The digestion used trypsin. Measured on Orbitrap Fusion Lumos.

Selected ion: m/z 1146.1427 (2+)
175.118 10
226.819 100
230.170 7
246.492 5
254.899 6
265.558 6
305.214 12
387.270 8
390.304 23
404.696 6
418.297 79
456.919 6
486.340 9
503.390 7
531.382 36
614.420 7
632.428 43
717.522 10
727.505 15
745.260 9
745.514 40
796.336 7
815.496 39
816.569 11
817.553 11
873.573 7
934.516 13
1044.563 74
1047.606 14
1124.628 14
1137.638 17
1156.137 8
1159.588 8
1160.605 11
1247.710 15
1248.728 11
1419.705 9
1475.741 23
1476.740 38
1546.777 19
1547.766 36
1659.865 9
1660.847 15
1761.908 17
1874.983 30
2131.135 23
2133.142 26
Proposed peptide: [+304.2071]-LLTLAGGTTN[+0.9840]GGDLSEVLVR
Estimated probability: 50%
Other candidates: [+304.2071]-LITLAGGTTN[+0.9840]GGDLSEVIVR (50%)
Observed mass: 2290.271 Da
Annotated peaks, taking the likeliest candidate: {"y1": 175.118, "whole tag": 305.214, "y3": 387.270, "a1": 390.304, "b1": 418.297, "y4": 486.340, "a2": 503.390, "b2": 531.382, "b3-H2O": 614.420, "b3": 632.428, "a4": 717.522, "b4-H2O": 727.505, "b4": 745.514, "y7": 815.496, "b6": 873.573, "y10": 1044.563, "precursor-NH3++": 1137.638, "y11": 1159.588, "b10": 1247.710, "y15": 1475.741, "y15 isotope": 1476.740, "y16": 1546.777, "y17": 1659.865}